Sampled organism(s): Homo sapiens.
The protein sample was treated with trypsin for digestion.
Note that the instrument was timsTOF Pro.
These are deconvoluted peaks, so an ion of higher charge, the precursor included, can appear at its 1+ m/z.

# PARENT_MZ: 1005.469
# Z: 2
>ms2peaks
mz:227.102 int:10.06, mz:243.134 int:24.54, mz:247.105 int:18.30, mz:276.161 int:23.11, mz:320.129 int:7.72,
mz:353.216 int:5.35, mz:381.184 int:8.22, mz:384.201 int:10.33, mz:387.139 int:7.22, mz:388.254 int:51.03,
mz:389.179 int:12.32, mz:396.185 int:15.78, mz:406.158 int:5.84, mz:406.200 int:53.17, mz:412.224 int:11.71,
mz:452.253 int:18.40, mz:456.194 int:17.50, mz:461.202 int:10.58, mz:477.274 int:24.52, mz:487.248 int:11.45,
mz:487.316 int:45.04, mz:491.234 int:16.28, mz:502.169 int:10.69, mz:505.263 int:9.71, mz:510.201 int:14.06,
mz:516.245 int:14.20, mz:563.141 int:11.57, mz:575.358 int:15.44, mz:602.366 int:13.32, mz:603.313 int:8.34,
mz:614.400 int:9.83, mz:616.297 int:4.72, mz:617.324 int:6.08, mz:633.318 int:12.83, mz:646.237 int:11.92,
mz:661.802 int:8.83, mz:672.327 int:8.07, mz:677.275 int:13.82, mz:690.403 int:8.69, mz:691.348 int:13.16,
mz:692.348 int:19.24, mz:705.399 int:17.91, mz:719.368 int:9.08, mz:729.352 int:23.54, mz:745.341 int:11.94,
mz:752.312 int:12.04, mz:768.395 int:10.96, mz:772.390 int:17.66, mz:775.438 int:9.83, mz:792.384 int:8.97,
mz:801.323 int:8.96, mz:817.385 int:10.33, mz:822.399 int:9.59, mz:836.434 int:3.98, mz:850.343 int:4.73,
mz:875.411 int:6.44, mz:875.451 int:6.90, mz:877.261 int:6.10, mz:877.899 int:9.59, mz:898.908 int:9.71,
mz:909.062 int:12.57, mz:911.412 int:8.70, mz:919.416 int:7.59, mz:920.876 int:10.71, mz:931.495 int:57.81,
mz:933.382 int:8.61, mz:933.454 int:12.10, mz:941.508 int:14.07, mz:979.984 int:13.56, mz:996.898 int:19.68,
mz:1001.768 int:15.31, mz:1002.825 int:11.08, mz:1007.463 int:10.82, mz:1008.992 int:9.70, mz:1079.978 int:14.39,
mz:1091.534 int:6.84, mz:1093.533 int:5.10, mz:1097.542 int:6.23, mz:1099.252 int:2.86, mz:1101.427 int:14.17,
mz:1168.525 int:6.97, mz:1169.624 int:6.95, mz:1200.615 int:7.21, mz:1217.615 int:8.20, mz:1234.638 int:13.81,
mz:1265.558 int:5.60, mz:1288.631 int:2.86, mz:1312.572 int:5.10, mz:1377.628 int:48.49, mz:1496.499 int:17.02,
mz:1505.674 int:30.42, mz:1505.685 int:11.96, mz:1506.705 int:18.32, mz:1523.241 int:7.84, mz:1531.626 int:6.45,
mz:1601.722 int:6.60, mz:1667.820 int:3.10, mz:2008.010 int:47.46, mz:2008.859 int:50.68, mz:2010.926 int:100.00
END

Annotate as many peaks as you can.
[(243.134, "b2"), (388.254, "y4"), (406.200, "b3"), (477.274, "a4"), (487.248, "b4-18"), (487.316, "y5"), (505.263, "b4"), (616.297, "b5-17"), (633.318, "b5"), (672.327, "b6-18"), (705.399, "y7"), (729.352, "b7-18"), (875.411, "y17-18^2"), (919.416, "b9"), (931.495, "y9"), (1091.534, "y10"), (1377.628, "y14"), (1505.674, "y15")]

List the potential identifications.
ELYVQGGGDC[Carbamidomethyl]PEMSVGAIK [99%]